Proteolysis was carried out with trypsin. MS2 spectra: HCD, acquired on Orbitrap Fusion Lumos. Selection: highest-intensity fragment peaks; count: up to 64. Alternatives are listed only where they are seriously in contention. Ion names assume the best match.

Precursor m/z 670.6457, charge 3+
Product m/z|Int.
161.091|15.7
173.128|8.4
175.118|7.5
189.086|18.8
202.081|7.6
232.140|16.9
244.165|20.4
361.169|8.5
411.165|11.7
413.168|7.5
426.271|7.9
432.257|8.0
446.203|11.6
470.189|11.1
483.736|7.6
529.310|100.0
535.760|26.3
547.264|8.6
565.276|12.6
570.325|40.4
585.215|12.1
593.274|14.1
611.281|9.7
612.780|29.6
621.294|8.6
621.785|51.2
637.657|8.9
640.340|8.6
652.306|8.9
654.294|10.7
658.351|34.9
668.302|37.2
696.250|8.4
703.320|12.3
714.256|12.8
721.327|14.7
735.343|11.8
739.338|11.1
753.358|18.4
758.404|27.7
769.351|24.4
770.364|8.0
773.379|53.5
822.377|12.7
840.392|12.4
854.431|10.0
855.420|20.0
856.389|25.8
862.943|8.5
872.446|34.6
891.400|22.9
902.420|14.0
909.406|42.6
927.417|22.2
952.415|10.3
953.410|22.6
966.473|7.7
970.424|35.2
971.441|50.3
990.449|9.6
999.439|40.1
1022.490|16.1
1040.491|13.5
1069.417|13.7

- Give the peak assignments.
  y2 (244.165); y3 (411.165); y5 (611.281); y6 (668.302); y7 (769.351); y8 (856.389); y9 (970.424); b2 (189.086); b7 (654.294); b8 (753.358); b9 (840.392); b10 (927.417); b11 (1040.491); b13++ (621.294); y4-H3PO4 (426.271); y5-H2O (593.274); y6-H3PO4 (570.325); y8-H3PO4 (758.404); y9-H3PO4 (872.446); y9-H2O (952.415); y9-NH3 (953.410); y18-H2O++ (902.420); b8-H2O (735.343); b9-H2O (822.377); b10-H2O (909.406); b11-H2O (1022.490); b13-NH3++ (612.780); a2 (161.091); NS internal (202.081); PSHGSV internal (565.276)

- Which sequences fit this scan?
    STPSHGSVSSLNSTGSLS(+79.97)PK | 99%

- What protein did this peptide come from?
  Epidermal growth factor receptor substrate 15-like 1 (Eps15l1, Q60902), residues 238 to 257.